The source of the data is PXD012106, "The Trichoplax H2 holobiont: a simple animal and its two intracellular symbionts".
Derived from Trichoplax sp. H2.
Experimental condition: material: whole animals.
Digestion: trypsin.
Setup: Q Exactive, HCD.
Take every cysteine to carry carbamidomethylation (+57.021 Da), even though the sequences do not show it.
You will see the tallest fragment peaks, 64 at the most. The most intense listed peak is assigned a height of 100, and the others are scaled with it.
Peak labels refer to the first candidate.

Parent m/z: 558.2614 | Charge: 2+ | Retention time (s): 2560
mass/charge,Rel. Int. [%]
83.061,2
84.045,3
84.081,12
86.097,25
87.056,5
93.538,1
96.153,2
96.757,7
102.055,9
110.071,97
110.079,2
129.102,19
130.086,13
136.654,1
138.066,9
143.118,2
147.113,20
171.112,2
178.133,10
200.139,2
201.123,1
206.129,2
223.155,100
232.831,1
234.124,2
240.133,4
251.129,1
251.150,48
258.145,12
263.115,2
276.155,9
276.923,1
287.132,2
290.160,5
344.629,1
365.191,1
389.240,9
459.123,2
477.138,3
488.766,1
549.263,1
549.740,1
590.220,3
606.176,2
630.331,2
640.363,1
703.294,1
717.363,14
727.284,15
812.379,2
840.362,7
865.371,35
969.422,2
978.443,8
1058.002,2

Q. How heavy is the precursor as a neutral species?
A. Taking the proton mass 1.00728 off the m/z and then multiplying by 2 gives 1114.508 Da.

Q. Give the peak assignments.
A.
147.113,y1 +K
276.155,y2 +E
389.240,y3 +I
865.371,y8
978.443,y9 +I
251.150,b2 +HI
365.191,b4 +GG
263.115,b5^2+ +C
727.284,b7 +SD
840.362,b8 +I
969.422,b9 +E
129.102,y1-H2O
130.086,y1-NH3
258.145,y2-H2O
290.160,b3-H2O
223.155,a2
549.263,prec-H2O^2+
549.740,prec-NH3^2+
143.118,int(IG-CO)
171.112,int(IG)
84.045,E-H2O immonium
84.081,K-NH3 immonium
86.097,L/I immonium
102.055,E immonium
110.071,H immonium

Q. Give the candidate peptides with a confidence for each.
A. HIGGCSDIEK 99%

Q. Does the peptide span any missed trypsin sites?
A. Count: 0.

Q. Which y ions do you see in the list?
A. y1, y2, y3, y8 and y9.